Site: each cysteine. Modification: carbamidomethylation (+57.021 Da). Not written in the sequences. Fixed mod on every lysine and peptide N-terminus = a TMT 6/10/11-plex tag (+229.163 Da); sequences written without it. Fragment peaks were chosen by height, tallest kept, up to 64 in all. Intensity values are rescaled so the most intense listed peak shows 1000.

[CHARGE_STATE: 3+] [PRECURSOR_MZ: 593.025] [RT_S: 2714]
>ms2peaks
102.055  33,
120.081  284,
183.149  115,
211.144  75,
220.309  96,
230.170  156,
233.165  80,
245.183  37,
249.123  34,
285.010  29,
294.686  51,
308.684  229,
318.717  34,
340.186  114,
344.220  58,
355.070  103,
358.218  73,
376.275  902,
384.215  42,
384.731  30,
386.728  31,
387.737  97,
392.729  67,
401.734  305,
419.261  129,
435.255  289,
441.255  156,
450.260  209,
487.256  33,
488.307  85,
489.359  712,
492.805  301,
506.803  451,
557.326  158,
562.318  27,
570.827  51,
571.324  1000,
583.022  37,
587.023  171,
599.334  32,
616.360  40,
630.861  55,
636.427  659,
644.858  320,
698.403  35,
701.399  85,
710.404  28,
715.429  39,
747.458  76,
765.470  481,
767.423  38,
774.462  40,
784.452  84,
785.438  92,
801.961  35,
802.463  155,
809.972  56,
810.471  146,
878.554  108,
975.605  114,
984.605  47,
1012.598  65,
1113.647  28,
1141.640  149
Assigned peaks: 376.28 -> y1; 489.36 -> y2; 245.18 -> y2^2; 636.43 -> y3; 318.72 -> y3^2; 765.47 -> y4; 878.55 -> y5; 975.61 -> y6; 488.31 -> y6^2; 616.36 -> b3; 308.68 -> b3^2; 715.43 -> b4; 358.22 -> b4^2; 802.46 -> b5; 401.73 -> b5^2; 450.26 -> b6^2; 1012.60 -> b7; 506.80 -> b7^2; 1141.64 -> b8; 571.32 -> b8^2; 644.86 -> b9^2; 701.40 -> b10^2; 747.46 -> y4-H2O; 599.33 -> b3-NH3; 698.40 -> b4-NH3; 784.45 -> b5-H2O; 785.44 -> b5-NH3; 392.73 -> b5-H2O^2; 441.26 -> b6-H2O^2; 562.32 -> b8-H2O^2; 774.46 -> a5; 984.61 -> a7; 1113.65 -> a8; 587.02 -> p-H2O^3; 183.15 -> PL-CO internal; 211.14 -> PL internal; 340.19 -> PLE internal; 487.26 -> PLEF internal; 102.06 -> imm(E); 120.08 -> imm(F); 230.17 -> whole tag
Best match: RTEVSPLEFLK, probability 99%
Chemical formula: C76[13C]8H139N17[15N]2O22 | Calculated monoisotopic mass: 1776.0551 Da | Bond coverage: 8 of 10 | Observed mass: 1776.053 Da | Order not fixed by the main ion series: R1-E3

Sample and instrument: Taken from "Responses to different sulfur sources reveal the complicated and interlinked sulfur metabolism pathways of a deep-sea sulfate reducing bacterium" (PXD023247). Sample species: Oceanidesulfovibrio marinus. Experimental condition: run type: fraction series; strain: CS1; material: cells. Digestion was done with trypsin. Peptides were fragmented with HCD and the spectra were recorded on Q Exactive Plus.